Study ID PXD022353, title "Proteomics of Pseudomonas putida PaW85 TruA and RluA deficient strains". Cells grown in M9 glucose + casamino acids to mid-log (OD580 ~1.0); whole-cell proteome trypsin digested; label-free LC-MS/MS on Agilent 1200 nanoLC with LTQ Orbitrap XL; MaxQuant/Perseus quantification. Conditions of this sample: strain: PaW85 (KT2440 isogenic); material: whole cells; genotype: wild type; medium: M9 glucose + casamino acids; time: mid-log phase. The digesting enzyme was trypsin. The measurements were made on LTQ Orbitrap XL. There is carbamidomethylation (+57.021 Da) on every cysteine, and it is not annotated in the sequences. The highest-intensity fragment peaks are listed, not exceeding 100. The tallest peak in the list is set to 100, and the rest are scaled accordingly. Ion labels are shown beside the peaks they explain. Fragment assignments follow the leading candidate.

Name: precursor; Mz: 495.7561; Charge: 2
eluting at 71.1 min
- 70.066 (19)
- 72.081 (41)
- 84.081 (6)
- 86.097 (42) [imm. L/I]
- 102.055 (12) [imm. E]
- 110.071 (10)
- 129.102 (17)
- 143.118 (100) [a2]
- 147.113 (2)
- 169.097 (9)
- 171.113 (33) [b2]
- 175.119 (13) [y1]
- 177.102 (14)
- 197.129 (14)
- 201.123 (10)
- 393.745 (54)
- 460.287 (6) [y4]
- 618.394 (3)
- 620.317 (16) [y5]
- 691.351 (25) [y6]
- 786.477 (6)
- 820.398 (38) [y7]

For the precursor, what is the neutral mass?
989.498 Da, from (m/z − 1.00728) × 2.

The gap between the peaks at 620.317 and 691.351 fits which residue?
gap=71.034; residue=alanine (A); residue mass=71.037

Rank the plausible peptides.
GIEACTLAR (prob. 0.99)

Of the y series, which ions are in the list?
y1, y4, y5, y6 and y7.